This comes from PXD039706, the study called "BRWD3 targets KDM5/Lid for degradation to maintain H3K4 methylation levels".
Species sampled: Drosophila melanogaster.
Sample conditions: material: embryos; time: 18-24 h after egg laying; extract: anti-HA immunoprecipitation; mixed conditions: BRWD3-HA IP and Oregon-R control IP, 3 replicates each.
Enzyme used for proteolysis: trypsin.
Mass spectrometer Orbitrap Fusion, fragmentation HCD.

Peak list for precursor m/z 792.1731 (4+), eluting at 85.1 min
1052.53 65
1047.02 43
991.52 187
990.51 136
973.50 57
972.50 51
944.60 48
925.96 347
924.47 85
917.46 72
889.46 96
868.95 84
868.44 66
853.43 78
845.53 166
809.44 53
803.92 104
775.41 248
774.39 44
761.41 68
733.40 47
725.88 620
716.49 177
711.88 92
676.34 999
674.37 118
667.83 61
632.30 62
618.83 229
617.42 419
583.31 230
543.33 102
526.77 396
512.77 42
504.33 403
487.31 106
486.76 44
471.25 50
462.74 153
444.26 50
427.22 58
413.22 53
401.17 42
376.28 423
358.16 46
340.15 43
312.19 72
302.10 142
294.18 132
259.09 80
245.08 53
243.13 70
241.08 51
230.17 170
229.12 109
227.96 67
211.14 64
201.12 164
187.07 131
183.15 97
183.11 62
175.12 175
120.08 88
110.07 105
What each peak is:
376.28,y1+
504.33,y2+
617.42,y3+
716.49,y4+
845.53,y5+
944.60,y6+
853.43,b5+
427.22,b5++
924.47,b6+
462.74,b6++
1052.53,b7+
526.77,b7++
583.31,b8++
618.83,b9++
676.34,b10++
725.88,b11++
775.41,b12++
803.92,b13++
868.44,b14++
925.96,b15++
1047.02,b17++
487.31,y2-NH3+
667.83,b10-NH3++
973.50,b16-H2O++
187.07,int AD
201.12,int DL-CO
229.12,int DL
241.08,int EE-H2O
243.13,int LE
245.08,int ED
259.09,int EE
302.10,int GED
340.15,int EDL-H2O
358.16,int EDL
401.17,int VGED
110.07,immonium H
230.17,intact tag
868.95,b14++ isotope
Call: DK[TMT6plex]ENHAQIADVVGEDLEEVEVLQK[TMT6plex]
Reliability: very high, 98%
Lower-ranked matches: n/a
Mods: a TMT 6/10/11-plex tag on K2 and a TMT 6/10/11-plex tag on K24 | Formula: C131[13C]8H227N33[15N]2O48 | Share of listed intensity explained: 76% | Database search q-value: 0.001 | Source protein: Spectrin alpha chain (alpha-Spec, P13395) | Protein's organism: Drosophila melanogaster | Observed mass: 3164.663 Da | Residues whose order the peaks leave open: D1-H5, L16-E17